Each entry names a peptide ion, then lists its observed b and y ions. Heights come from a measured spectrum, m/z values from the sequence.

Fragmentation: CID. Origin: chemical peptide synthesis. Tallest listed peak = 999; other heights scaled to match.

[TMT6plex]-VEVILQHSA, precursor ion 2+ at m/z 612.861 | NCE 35
911.576/569 (b6)
896.484/10 (y8)
783.518/240 (b5)
767.441/10 (y7)
670.434/230 (b4)
568.337/999 (b8^2)
557.350/100 (b3)
555.289/130 (y5)
524.821/400 (b7^2)
458.281/40 (b2)
448.745/579 (y8^2)

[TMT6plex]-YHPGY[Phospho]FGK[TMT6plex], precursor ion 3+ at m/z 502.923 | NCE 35
880.417/20 (y5)
823.395/40 (y4)
580.366/110 (y3)
566.247/20 (b7^2)
537.736/50 (b6^2)
530.292/410 (b2)
489.238/999 (y6^2)
464.202/280 (b5^2)
440.712/10 (y5^2)
433.297/130 (y2)
393.234/70 (b1)
376.276/30 (y1)
342.687/70 (b4^2)

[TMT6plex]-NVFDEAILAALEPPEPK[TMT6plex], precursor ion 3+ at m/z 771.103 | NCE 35
1515.826/210 (b12)
1386.783/20 (b11)
1273.699/20 (b10)
1202.662/40 (b9)
1131.625/30 (b8)
1038.603/30 (y7)
1018.541/30 (b7)
984.548/30 (y16^2)
935.014/20 (y15^2)
925.519/100 (y6)
905.457/10 (b6)
796.477/999 (y5)
739.445/30 (y12^2)
705.377/30 (b4)
703.926/10 (y11^2)
699.424/70 (y4)
647.384/10 (y10^2)
602.371/350 (y3)
555.324/10 (y8^2)
473.328/160 (y2)
463.263/10 (y6^2)
443.282/10 (b2)
398.742/779 (y5^2)
376.276/70 (y1)
350.216/20 (y4^2)

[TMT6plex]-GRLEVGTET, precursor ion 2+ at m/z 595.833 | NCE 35
1071.600/30 (b8)
942.557/30 (b7)
841.509/30 (b6)
784.488/30 (b5)
685.419/60 (b4)
556.377/30 (b3)
536.303/999 (b8^2)
506.246/20 (y5)
471.782/160 (b7^2)
443.293/20 (b2)
421.258/50 (b6^2)
392.748/50 (b5^2)
343.213/180 (b4^2)
287.192/10 (b1)

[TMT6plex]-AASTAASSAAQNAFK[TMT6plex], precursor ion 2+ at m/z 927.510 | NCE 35
1553.812/350 (y14)
1482.775/380 (y13)
1478.744/370 (b14)
1395.743/300 (y12)
1331.675/490 (b13)
1294.695/659 (y11)
1260.638/350 (b12)
1223.658/779 (y10)
1152.621/999 (y9)
1146.595/480 (b11)
1065.589/599 (y8)
1018.537/529 (b10)
978.557/480 (y7)
947.500/340 (b9)
907.520/699 (y6)
876.462/470 (b8)
836.483/420 (y5)
789.430/549 (b7)
777.410/40 (y14^2)
708.424/659 (y4)
702.398/829 (b6)
698.375/50 (y12^2)
631.361/819 (b5)
612.333/20 (y10^2)
594.381/410 (y3)
576.814/60 (y9^2)
560.324/599 (b4)
533.298/30 (y8^2)
523.344/599 (y2)
489.782/20 (y7^2)
459.276/360 (b3)
376.276/559 (y1)
372.244/270 (b2)
301.207/260 (b1)

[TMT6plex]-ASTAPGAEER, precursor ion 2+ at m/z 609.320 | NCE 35
1043.521/390 (b9)
917.432/440 (y9)
914.478/999 (b8)
830.400/100 (y8)
785.435/240 (b7)
729.353/250 (y7)
714.398/60 (b6)
658.315/400 (y6)
657.377/40 (b5)
561.263/270 (y5)
560.324/959 (b4)
504.241/60 (y4)
489.287/340 (b3)
459.220/30 (y9^2)
433.204/60 (y3)
415.704/20 (y8^2)
388.239/180 (b2)
365.180/20 (y7^2)
304.162/799 (y2)
301.207/220 (b1)
175.119/80 (y1)

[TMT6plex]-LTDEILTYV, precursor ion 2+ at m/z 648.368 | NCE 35
1015.587/999 (b7)
914.540/636 (b6)
801.456/182 (b5)
495.281/91 (y4)
382.197/272 (y3)
281.150/454 (y2)

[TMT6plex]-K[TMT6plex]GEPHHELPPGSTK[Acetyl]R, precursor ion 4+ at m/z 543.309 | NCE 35
1026.558/10 (y9)
897.515/50 (y8)
784.431/260 (y7)
773.492/20 (b3)
699.368/130 (y12^2)
693.898/999 (b8^2)
687.378/160 (y6)
637.356/220 (b7^2)
590.326/30 (y5)
582.312/60 (y10^2)
572.835/70 (b6^2)
528.602/30 (y14^3)
527.636/20 (b10^3)
504.306/210 (b5^2)
495.286/250 (b9^3)
462.935/879 (b8^3)
449.261/30 (y8^2)
425.240/589 (b7^3)
392.719/639 (y7^2)
387.250/170 (b3^2)
382.226/70 (b6^3)
344.193/80 (y6^2)